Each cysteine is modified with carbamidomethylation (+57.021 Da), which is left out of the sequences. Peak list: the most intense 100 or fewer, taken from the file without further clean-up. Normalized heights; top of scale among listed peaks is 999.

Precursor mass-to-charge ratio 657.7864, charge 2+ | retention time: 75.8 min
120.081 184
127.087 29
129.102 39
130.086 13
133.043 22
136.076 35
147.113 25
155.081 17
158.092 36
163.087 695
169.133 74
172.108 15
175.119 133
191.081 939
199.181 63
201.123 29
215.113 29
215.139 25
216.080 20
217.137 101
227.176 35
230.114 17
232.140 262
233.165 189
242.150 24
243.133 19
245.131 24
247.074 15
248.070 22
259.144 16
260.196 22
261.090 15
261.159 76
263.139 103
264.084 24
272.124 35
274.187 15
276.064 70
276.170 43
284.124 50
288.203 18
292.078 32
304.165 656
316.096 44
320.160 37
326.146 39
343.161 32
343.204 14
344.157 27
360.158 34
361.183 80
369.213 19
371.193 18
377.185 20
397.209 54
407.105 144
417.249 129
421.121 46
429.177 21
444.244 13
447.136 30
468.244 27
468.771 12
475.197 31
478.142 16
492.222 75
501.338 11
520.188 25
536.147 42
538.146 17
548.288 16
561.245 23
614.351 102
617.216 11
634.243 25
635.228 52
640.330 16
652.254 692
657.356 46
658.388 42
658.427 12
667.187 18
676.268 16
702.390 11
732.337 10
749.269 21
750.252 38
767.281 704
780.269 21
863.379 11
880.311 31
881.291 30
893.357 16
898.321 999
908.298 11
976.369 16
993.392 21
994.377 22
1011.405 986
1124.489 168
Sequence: (carb)-FILMDCMEGR
Chance of being right: 99%
Chemical formula: C54H87N15O17S3
Calculated mass: 1313.5567 Da
Precursor mass error: +1.2 ppm
Cleavages seen: 9 of 9
Order taken from the database: none
Peak labels: immonium F 120.081, immonium C(cam) 133.043, y(1)-NH3+ 158.092, a(1)+ 163.087, y(1)+ 175.119, b(1)+ 191.081, int IL-CO 199.181, y(2)-NH3+ 215.113, int LM-CO 217.137, int IL 227.176, y(2)+ 232.140, int LM 245.131, int MD 247.074, int DC-CO 248.070, int ME 261.090, int CM-CO 264.084, int DC 276.064, a(2)+ 276.170, int CM 292.078, b(2)+ 304.165, y(3)-NH3+ 344.157, int LMD 360.158, y(3)+ 361.183, int MDC 407.105, b(3)+ 417.249, int CME 421.121, y(4)-NH3+ 475.197, int CMEG 478.142, y(4)+ 492.222, int LMDC 520.188, int DCME 536.147, int MDCM 538.146, b(4)+ 548.288, y(5)-H2O+ 634.243, y(5)-NH3+ 635.228, y(5)+ 652.254, y(6)-H2O+ 749.269, y(6)-NH3+ 750.252, y(6)+ 767.281, y(7)-H2O+ 880.311, y(7)-NH3+ 881.291, y(7)+ 898.321, y(8)-H2O+ 993.392, y(8)-NH3+ 994.377, y(8)+ 1011.405, y(9)+ 1124.489

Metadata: Species sampled: Homo sapiens. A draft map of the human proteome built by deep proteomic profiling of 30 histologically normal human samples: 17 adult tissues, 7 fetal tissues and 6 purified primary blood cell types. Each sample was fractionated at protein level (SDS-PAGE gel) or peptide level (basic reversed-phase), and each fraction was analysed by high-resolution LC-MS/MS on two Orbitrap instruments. Conditions of this sample: clinical group: histologically normal; time: adult; material: CD4+ T cells; extract: basic reversed-phase peptide fractionation; method: basic reversed-phase fractionation, LTQ Orbitrap Elite; fraction: 19. Protease: trypsin. The experiment used HCD for fragmentation.